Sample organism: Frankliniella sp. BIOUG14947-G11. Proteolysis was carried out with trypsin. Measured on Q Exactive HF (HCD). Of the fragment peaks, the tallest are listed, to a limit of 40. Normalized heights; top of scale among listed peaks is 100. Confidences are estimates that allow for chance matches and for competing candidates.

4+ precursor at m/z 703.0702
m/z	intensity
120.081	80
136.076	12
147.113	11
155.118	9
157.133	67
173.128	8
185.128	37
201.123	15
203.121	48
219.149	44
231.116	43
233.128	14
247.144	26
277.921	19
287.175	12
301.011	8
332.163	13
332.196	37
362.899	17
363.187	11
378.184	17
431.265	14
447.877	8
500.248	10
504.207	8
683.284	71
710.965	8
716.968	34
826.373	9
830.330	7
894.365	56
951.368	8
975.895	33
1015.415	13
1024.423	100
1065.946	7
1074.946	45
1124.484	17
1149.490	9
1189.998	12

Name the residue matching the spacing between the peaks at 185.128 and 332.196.
gap=147.068; residue=phenylalanine (F); residue mass=147.068

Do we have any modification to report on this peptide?
No, none to report.

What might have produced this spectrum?
ALFVMVTPYGADEHEHADYYHSEK
Reliability: 99%

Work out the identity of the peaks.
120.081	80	F immonium
136.076	12	Y immonium
147.113	11	y1
155.118	9	unknown
157.133	67	a2
173.128	8	int. VT-28
185.128	37	b2
201.123	15	int. VT
203.121	48	int. VM-28
219.149	44	int. FV-28
231.116	43	int. VM
233.128	14	unknown
247.144	26	int. FV
277.921	19	unknown
287.175	12	unknown
301.011	8	unknown
332.163	13	int. MVT
332.196	37	b3
362.899	17	unknown
363.187	11	y3
378.184	17	int. FVM
431.265	14	b4
447.877	8	unknown
500.248	10	y4
504.207	8	int. PYGAD
683.284	71	y17^3
710.965	8	unknown
716.968	34	y18^3
826.373	9	y6
830.330	7	y13^2
894.365	56	y15^2
951.368	8	unknown
975.895	33	y16^2
1015.415	13	y17-18^2
1024.423	100	y17^2
1065.946	7	y18-18^2
1074.946	45	y18^2
1124.484	17	y19^2
1149.490	9	y9
1189.998	12	y20^2

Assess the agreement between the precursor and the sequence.
The deviation from the calculated m/z of 703.0695 is +1.0 ppm.

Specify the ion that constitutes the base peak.
m/z 1024.423 is labelled y17^2, which refers to the last 17 residues (PYGADEHEHADYYHSEK), charge 2+.